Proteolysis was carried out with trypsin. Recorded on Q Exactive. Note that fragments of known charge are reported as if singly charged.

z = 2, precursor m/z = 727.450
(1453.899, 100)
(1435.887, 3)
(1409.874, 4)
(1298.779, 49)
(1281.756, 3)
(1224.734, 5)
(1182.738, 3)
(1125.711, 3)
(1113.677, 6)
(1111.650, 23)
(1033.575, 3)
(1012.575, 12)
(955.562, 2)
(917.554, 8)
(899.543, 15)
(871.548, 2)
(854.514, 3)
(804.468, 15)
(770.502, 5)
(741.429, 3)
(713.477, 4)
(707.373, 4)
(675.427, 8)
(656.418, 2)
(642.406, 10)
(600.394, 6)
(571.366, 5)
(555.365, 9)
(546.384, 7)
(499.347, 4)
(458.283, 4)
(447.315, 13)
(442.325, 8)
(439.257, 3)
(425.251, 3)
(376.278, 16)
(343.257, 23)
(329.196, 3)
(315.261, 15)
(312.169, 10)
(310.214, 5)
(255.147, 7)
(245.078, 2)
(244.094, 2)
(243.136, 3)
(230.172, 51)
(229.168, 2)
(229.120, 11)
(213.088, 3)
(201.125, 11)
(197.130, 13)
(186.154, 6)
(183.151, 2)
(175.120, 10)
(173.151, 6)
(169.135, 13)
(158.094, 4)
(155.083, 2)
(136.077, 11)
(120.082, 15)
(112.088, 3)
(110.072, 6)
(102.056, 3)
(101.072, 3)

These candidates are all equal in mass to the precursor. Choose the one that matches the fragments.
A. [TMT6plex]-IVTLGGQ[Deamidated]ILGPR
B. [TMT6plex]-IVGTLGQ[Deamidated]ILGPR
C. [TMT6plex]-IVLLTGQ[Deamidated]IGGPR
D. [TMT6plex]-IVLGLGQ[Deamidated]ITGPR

Candidate B: [TMT6plex]-IVGTLGQ[Deamidated]ILGPR. Matched b and y ions: 13 for A, 17 for B, 8 for C and 8 for D.

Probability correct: 0.99
Peaks accounted for: 175.120 y1, 329.196 y3, 555.365 y5, 741.429 y7, 854.514 y8, 955.562 y9, 1012.575 y10, 1111.650 y11, 343.257 b1, 442.325 b2, 499.347 b3, 600.394 b4, 713.477 b5, 770.502 b6, 899.543 b7, 1125.711 b9, 1182.738 b10, 158.094 y1-NH3, 255.147 y2-NH3, 312.169 y3-NH3, 425.251 y4-NH3, 315.261 a1, 871.548 a7, 1453.899 prec, 112.088 R-NH3 immonium, 230.172 tag ion